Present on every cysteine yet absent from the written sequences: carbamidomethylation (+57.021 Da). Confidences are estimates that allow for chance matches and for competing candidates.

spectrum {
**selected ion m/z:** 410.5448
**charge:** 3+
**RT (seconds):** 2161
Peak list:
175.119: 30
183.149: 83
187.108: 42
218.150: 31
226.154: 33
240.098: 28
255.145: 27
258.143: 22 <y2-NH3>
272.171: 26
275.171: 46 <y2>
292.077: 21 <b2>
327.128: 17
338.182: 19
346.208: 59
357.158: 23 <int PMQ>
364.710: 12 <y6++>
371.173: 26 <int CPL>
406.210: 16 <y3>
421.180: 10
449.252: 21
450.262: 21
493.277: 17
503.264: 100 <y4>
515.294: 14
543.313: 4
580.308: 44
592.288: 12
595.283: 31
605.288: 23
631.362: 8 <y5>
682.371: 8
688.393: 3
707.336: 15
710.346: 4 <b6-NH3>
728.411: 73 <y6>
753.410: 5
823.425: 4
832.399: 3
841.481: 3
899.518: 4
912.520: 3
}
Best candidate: MCPLPKPMQK [99%]
Formula: C53H92N14O13S3
Monoisotopic mass: 1228.6130 Da
Explained intensity: 35%
Bonds covered: 6 of 9
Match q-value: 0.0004
Measured neutral mass: 1228.613 Da
Residues the ladder does not order: M1-C2, P3-L4, Q9-K10

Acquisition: Sample origin: Salmo salar. The enzyme used for digestion was trypsin. Measured on Q Exactive.